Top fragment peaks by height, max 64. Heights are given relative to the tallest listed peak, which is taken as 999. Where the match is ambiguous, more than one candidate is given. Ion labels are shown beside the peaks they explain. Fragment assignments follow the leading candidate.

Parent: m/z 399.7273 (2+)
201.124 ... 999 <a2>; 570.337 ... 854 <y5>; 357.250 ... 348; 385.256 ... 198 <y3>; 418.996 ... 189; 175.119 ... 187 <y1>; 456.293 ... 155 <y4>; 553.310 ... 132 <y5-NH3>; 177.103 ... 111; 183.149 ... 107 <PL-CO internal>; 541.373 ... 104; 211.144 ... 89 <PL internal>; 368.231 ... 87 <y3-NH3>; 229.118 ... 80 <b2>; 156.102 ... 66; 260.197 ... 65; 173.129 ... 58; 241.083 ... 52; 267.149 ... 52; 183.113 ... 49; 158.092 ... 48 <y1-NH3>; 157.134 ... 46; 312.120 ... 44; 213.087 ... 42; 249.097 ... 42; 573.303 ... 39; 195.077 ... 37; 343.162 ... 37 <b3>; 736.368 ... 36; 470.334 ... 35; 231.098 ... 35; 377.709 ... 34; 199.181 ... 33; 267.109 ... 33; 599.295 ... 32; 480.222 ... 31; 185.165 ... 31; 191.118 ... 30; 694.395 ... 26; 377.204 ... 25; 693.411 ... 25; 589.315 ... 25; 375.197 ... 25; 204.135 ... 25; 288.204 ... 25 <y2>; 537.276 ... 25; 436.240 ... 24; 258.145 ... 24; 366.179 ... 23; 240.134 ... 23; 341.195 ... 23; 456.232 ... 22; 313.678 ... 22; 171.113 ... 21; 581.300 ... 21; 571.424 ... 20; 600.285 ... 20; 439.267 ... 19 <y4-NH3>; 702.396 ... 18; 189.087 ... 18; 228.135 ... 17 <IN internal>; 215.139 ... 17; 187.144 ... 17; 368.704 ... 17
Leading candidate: DINAPLR
Probability: 99%
Mods: none
Precursor error: +0.6 ppm
Intensity explained: 58%
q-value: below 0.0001
Source protein: FMN-binding domain-containing protein (aq_1263, O67302)
Residues: 141-147
Species: Aquifex aeolicus
Observed mass: 797.440 Da
Stretches of unproven order: D1-I2

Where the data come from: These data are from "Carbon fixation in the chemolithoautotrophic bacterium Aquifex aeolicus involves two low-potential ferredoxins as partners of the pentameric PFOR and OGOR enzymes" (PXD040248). The sample was sourced from Aquifex aeolicus. Proteins were subjected to digestion with trypsin. Peptides were fragmented with HCD and the spectra were recorded on Q Exactive.